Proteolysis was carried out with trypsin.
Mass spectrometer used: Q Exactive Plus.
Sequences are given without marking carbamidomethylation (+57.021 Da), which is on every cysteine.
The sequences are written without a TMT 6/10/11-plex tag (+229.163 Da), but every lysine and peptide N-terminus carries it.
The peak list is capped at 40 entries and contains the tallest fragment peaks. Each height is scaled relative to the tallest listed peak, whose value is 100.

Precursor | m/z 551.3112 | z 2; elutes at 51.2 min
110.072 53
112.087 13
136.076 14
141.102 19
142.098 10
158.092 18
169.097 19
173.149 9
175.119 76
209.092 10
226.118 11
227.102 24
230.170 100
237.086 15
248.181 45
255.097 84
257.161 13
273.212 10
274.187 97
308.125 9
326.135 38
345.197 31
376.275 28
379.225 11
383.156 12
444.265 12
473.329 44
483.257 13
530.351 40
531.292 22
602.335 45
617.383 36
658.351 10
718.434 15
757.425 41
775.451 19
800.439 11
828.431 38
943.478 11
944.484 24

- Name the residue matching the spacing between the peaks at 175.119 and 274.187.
  With a residue mass of 99.068, valine (V) matches the gap of 99.068.

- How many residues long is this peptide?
  A total of 8 residues.

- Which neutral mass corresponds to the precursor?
  It is 1100.608 Da, since (m/z − 1.00728) × 2 gives that value.

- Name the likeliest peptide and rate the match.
  DVSAPEVR
Match probability: 99%

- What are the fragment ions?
  112.087 = R-NH3 immonium | 158.092 = y(1)-NH3 | 175.119 = y(1) | 230.170 = cleaved tag | 257.161 = y(2)-NH3 | 274.187 = y(2) | 345.197 = b(1) | 444.265 = b(2) | 483.257 = y(4)-NH3 | 602.335 = b(4) | 658.351 = y(6) | 757.425 = y(7) | 800.439 = a(6) | 828.431 = b(6)

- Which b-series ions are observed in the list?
  b1, b2, b4 and b6.

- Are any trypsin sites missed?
  The peptide contains none.

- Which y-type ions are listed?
  y1, y2, y6 and y7.